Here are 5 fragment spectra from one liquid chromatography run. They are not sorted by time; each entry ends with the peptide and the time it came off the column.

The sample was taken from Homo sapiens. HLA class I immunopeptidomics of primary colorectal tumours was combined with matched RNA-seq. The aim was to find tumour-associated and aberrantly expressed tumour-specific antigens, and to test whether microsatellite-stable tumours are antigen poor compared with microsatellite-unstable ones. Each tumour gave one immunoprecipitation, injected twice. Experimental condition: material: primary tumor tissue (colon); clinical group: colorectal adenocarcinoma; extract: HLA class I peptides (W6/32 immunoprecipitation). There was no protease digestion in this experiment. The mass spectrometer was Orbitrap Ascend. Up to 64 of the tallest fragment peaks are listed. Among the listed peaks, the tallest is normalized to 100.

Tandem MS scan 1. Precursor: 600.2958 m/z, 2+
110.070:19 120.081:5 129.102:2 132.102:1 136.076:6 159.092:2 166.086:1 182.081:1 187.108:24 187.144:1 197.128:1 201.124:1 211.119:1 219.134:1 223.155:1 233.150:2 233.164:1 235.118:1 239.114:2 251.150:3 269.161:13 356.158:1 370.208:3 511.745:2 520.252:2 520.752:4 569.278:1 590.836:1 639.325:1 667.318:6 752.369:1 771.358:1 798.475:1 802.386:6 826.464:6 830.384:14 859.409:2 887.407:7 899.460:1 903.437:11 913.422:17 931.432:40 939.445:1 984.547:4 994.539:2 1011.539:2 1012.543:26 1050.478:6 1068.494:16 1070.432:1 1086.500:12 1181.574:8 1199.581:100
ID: RESFFYTHL 0.99
Matched peaks:
110.070 19 imm. H
120.081 5 imm. F
129.102 2 ?
132.102 1 y1+
136.076 6 imm. Y
159.092 2 ?
166.086 1 ?
182.081 1 ?
187.108 24 ?
187.144 1 ?
197.128 1 ?
201.124 1 ?
211.119 1 ?
219.134 1 ?
223.155 1 ?
233.150 2 ?
233.164 1 ?
235.118 1 ?
239.114 2 ?
251.150 3 y2-H2O+
269.161 13 y2+
356.158 1 b3-NH3+
370.208 3 y3+
511.745 2 ?
520.252 2 b4+
520.752 4 ?
569.278 1 ?
590.836 1 ?
639.325 1 a5+
667.318 6 b5+
752.369 1 ?
771.358 1 ?
798.475 1 ?
802.386 6 a6+
826.464 6 ?
830.384 14 b6+
859.409 2 ?
887.407 7 ?
899.460 1 ?
903.437 11 a7+
913.422 17 b7-H2O+
931.432 40 b7+
939.445 1 ?
984.547 4 ?
994.539 2 ?
1011.539 2 ?
1012.543 26 ?
1050.478 6 b8-H2O+
1068.494 16 b8+
1070.432 1 ?
1086.500 12 ?
1181.574 8 ?
1199.581 100 precursor+
RT (min): 79.2

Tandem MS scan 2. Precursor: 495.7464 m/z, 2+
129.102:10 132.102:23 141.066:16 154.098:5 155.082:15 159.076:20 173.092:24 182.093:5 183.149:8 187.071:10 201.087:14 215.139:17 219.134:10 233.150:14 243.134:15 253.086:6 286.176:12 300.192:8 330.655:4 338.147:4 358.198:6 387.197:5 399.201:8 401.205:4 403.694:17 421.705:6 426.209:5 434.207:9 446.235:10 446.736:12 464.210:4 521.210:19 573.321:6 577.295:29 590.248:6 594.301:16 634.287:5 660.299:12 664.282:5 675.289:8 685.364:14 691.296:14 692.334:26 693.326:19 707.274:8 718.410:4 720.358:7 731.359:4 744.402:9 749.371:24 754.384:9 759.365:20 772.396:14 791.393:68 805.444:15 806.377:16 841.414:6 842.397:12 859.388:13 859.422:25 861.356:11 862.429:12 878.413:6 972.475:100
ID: QAVDSRDSL 0.99
Matched peaks:
129.102 10 ?
132.102 23 y1+
141.066 16 ?
154.098 5 ?
155.082 15 ?
159.076 20 ?
173.092 24 ?
182.093 5 b2-H2O+
183.149 8 ?
187.071 10 ?
201.087 14 ?
215.139 17 ?
219.134 10 y2+
233.150 14 ?
243.134 15 ?
253.086 6 ?
286.176 12 ?
300.192 8 ?
330.655 4 ?
338.147 4 ?
358.198 6 ?
387.197 5 y7-H2O++
399.201 8 ?
401.205 4 ?
403.694 17 ?
421.705 6 ?
426.209 5 ?
434.207 9 ?
446.235 10 ?
446.736 12 ?
464.210 4 ?
521.210 19 ?
573.321 6 ?
577.295 29 y5+
590.248 6 ?
594.301 16 ?
634.287 5 ?
660.299 12 ?
664.282 5 ?
675.289 8 y6-NH3+
685.364 14 ?
691.296 14 ?
692.334 26 ?
693.326 19 ?
707.274 8 ?
718.410 4 ?
720.358 7 ?
731.359 4 ?
744.402 9 ?
749.371 24 ?
754.384 9 ?
759.365 20 ?
772.396 14 ?
791.393 68 y7+
805.444 15 ?
806.377 16 ?
841.414 6 ?
842.397 12 ?
859.388 13 b8+
859.422 25 ?
861.356 11 ?
862.429 12 y8+
878.413 6 ?
972.475 100 ?
RT (min): 30.4

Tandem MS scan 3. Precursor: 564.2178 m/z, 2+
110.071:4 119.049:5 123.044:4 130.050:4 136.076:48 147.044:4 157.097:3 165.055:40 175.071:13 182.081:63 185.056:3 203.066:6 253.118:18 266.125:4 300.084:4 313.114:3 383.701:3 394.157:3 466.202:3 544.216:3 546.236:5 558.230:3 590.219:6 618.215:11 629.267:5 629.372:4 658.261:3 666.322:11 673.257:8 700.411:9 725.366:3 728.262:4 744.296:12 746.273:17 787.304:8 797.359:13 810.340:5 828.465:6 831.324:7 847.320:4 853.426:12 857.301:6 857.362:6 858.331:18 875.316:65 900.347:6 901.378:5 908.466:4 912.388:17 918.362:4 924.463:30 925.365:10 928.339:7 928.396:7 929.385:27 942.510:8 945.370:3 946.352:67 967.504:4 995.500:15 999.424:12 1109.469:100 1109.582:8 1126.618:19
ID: DSDYHQEAY 0.99
Matched peaks:
110.071 4 imm. H
119.049 5 ?
123.044 4 ?
130.050 4 ?
136.076 48 imm. Y
147.044 4 ?
157.097 3 ?
165.055 40 ?
175.071 13 a2+
182.081 63 y1+
185.056 3 b2-H2O+
203.066 6 b2+
253.118 18 y2+
266.125 4 internal-HQ
300.084 4 b3-H2O+
313.114 3 ?
383.701 3 ?
394.157 3 ?
466.202 3 internal-HQEA
544.216 3 internal-DYHQ
546.236 5 ?
558.230 3 internal-YHQE
590.219 6 a5+
618.215 11 b5+
629.267 5 y5-H2O+
629.372 4 ?
658.261 3 ?
666.322 11 ?
673.257 8 ?
700.411 9 ?
725.366 3 ?
728.262 4 b6-H2O+
744.296 12 ?
746.273 17 b6+
787.304 8 ?
797.359 13 ?
810.340 5 y6+
828.465 6 ?
831.324 7 ?
847.320 4 a7+
853.426 12 ?
857.301 6 b7-H2O+
857.362 6 ?
858.331 18 ?
875.316 65 b7+
900.347 6 ?
901.378 5 ?
908.466 4 ?
912.388 17 ?
918.362 4 a8+
924.463 30 ?
925.365 10 y7+
928.339 7 b8-H2O+
928.396 7 ?
929.385 27 ?
942.510 8 ?
945.370 3 ?
946.352 67 b8+
967.504 4 ?
995.500 15 ?
999.424 12 ?
1109.469 100 ?
1109.582 8 ?
1126.618 19 ?
Likely interfering peptide: SPNQARAQAAL, charge 2, m/z 563.80; its peaks: y6+ 629.372, y7+ 700.411, b7+ 725.366, y8+ 828.465, b8+ 853.426, b9+ 924.463, y9+ 942.510, b10+ 995.500
RT (min): 31.3

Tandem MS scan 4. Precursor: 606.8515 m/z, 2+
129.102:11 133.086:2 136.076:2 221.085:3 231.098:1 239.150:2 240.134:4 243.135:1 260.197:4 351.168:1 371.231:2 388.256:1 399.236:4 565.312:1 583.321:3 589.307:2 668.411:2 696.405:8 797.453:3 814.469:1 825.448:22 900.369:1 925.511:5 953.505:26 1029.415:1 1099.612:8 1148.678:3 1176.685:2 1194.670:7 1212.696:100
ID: RELPSLEQKL 0.99
Matched peaks:
129.102 11 ?
133.086 2 ?
136.076 2 ?
221.085 3 ?
231.098 1 ?
239.150 2 ?
240.134 4 ?
243.135 1 ?
260.197 4 y2+
351.168 1 ?
371.231 2 y3-NH3+
388.256 1 y3+
399.236 4 b3+
565.312 1 b5-H2O+
583.321 3 b5+
589.307 2 ?
668.411 2 a6+
696.405 8 b6+
797.453 3 a7+
814.469 1 y7+
825.448 22 b7+
900.369 1 ?
925.511 5 a8+
953.505 26 b8+
1029.415 1 ?
1099.612 8 ?
1148.678 3 ?
1176.685 2 ?
1194.670 7 ?
1212.696 100 precursor+
RT (min): 61.6

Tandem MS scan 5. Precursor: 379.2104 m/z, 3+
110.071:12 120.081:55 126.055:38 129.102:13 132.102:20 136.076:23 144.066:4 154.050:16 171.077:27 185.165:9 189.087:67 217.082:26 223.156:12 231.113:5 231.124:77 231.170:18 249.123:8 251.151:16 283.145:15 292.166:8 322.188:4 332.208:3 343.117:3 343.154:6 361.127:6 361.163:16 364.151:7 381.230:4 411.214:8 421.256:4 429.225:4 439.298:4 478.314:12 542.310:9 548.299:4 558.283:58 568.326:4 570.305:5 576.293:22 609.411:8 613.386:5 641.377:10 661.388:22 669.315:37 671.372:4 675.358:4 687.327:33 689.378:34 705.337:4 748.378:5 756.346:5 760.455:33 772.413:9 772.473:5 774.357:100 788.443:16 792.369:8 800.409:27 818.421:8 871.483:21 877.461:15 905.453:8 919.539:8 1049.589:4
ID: SEFYKHIVL 0.99
Matched peaks:
110.071 12 imm. H
120.081 55 imm. F
126.055 38 ?
129.102 13 ?
132.102 20 y1+
136.076 23 imm. Y
144.066 4 ?
154.050 16 ?
171.077 27 ?
185.165 9 ?
189.087 67 a2+
217.082 26 b2+
223.156 12 ?
231.113 5 ?
231.124 77 ?
231.170 18 y2+
249.123 8 ?
251.151 16 ?
283.145 15 ?
292.166 8 ?
322.188 4 ?
332.208 3 ?
343.117 3 ?
343.154 6 ?
361.127 6 ?
361.163 16 ?
364.151 7 b3+
381.230 4 ?
411.214 8 ?
421.256 4 ?
429.225 4 internal-YKH
439.298 4 ?
478.314 12 internal-KHIV
542.310 9 internal-YKHI
548.299 4 ?
558.283 58 ?
568.326 4 ?
570.305 5 ?
576.293 22 internal-FYKH
609.411 8 y5+
613.386 5 ?
641.377 10 ?
661.388 22 ?
669.315 37 ?
671.372 4 ?
675.358 4 ?
687.327 33 ?
689.378 34 ?
705.337 4 ?
748.378 5 ?
756.346 5 ?
760.455 33 ?
772.413 9 ?
772.473 5 y6+
774.357 100 b6-H2O+
788.443 16 ?
792.369 8 b6+
800.409 27 ?
818.421 8 ?
871.483 21 ?
877.461 15 a7+
905.453 8 b7+
919.539 8 y7+
1049.589 4 ?
RT (min): 73.5